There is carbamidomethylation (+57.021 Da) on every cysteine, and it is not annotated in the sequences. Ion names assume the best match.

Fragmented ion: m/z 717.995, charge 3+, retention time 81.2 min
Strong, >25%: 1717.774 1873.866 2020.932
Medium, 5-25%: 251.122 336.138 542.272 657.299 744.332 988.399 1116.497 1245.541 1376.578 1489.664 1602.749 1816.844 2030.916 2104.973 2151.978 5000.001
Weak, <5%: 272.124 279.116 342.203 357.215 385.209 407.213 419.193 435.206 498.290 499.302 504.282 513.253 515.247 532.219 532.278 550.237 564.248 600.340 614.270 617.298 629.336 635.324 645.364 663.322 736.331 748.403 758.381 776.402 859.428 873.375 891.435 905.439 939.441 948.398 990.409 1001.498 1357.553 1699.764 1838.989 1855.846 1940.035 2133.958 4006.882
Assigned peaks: 542.27 is y4, 657.30 is y5, 744.33 is y6, 873.38 is y7, 988.40 is y8, 1116.50 is y9, 1245.54 is y10, 1376.58 is y11, 1489.66 is y12, 1602.75 is y13, 1717.77 is y14, 1816.84 is y15, 1873.87 is y16, 2020.93 is y17, 279.12 is b2, 336.14 is b3, 435.21 is b4, 550.24 is b5, 663.32 is b6, 776.40 is b7, 614.27 is y10-H2O++, 736.33 is y12-H2O++, 1699.76 is y14-H2O, 1855.85 is y16-H2O, 532.22 is b5-H2O, 251.12 is a2, 407.21 is a4, 635.32 is a6, 748.40 is a7, 2151.98 is precursor, 272.12 is internal-GVD, 342.20 is internal-DIL, 385.21 is internal-GVDI, 419.19 is internal-FGVD
Call: MFGVDILMEKDESDGYFR (50%); MFGVDIIMEKDESDGYFR (50%)
Measured neutral mass: 2150.963 Da

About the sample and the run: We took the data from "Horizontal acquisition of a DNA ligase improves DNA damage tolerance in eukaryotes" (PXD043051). organism=Adineta vaga. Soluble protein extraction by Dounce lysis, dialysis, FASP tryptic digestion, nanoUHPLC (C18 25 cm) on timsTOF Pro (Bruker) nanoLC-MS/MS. Conditions of this sample: material: whole animal soluble protein extract. The peptides come from proteins digested with trypsin. Analysis was carried out on timsTOF Pro.